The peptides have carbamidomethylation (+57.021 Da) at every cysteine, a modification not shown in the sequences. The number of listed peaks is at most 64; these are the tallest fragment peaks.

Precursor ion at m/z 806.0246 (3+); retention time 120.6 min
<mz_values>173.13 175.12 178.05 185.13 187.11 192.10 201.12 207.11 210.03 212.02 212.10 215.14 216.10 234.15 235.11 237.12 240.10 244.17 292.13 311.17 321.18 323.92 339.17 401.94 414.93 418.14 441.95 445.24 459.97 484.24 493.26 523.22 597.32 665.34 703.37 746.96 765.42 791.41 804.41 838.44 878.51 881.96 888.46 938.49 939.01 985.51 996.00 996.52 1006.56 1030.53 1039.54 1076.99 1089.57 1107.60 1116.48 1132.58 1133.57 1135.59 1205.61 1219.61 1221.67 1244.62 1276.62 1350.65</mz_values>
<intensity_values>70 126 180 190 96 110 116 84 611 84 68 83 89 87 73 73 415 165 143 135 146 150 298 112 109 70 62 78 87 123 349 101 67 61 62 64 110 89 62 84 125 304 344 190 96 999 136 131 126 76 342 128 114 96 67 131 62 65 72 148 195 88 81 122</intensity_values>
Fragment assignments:
  234.15 y2 +SK
  321.18 y3 +S
  484.24 y4 +Y
  597.32 y5 +I
  791.41 y7 +GH
  888.46 y8 +P
  985.51 y9 +P
  493.26 y9(2+)
  1132.58 y10 +F
  1219.61 y11 +S
  1350.65 y12 +M
  1116.48 y19(2+)
  185.13 b2 +AL
  244.17 a3
  418.14 int(CEQ)
  665.34 int(PPGHIY)
Best match: ALSDDCEQFMSFPPGHIYSSK [high]
Formula: C106H154N26O35S2
Monoisotopic mass: 2415.0511 Da
Bond coverage: 11 of 20
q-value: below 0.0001

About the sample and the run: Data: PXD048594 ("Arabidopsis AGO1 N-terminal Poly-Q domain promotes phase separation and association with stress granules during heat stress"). In terms of species, the sample is from Arabidopsis thaliana. Recorded for this sample: material: seedlings, GFP immunoprecipitate. Protein digestion was performed with trypsin. Spectra from Q Exactive Plus.